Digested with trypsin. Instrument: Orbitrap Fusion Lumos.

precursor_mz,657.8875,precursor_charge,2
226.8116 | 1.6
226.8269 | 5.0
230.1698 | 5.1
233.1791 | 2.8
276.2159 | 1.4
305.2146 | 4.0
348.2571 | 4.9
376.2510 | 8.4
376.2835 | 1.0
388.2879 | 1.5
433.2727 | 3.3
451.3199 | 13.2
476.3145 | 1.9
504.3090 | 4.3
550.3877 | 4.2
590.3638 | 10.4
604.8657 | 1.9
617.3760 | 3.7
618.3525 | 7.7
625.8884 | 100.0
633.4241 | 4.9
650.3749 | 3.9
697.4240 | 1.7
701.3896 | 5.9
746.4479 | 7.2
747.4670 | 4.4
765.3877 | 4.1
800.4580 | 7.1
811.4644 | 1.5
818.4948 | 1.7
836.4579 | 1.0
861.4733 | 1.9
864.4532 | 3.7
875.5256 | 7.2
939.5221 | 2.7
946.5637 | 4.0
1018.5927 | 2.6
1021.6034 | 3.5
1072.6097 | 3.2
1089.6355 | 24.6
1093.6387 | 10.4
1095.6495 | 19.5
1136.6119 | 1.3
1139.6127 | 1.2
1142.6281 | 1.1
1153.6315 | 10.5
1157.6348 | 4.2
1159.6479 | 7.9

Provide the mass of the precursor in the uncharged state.
Taking the proton mass 1.00728 off the m/z and then multiplying by 2 gives 1313.760 Da.

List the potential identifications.
1. [TMTpro]-AGANM[Oxidation]VK[TMTpro]: 0.99

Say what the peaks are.
305.2146,tag ion
348.2571,a1
376.2510,b1
433.2727,b2
451.3199,y1
476.3145,a3
504.3090,b3
550.3877,y2
618.3525,b4
625.8884,parent-CH4SO^2
633.4241,y3-CH4SO
697.4240,y3
701.3896,b5-CH4SO
747.4670,y4-CH4SO
765.3877,b5
800.4580,b6-CH4SO
811.4644,y4
836.4579,a6
864.4532,b6
875.5256,y6-CH4SO
939.5221,y6

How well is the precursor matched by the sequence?
Calculated m/z 657.8884 implies an error of -1.4 ppm.

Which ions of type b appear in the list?
b1, b2, b3, b4, b5 and b6.

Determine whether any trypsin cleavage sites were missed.
Zero missed sites.